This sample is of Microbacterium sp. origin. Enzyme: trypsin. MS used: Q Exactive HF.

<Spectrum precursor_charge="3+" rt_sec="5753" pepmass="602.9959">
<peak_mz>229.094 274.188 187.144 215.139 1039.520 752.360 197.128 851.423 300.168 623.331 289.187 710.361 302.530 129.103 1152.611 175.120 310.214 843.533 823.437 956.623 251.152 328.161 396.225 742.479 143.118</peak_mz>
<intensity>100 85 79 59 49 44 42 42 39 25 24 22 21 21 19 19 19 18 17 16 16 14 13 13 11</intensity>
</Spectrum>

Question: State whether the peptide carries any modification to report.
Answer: No.

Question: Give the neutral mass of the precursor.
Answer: The expression (m/z − 1.00728) × 3 evaluates to 1805.966 Da.

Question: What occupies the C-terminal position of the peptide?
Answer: Arginine, R.

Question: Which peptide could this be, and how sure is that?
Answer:
1. GGNVLTLLSELSPHDVR, very high, 99%

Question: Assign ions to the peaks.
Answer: 175.120 = y(1), 187.144 = int. LT-CO, 197.128 = int. LT-H2O, 215.139 = int. LT, 229.094 = b(3), 274.188 = y(2), 300.168 = a(4), 328.161 = b(4), 623.331 = y(5), 710.361 = y(6), 823.437 = y(7), 1039.520 = y(9), 1152.611 = y(10)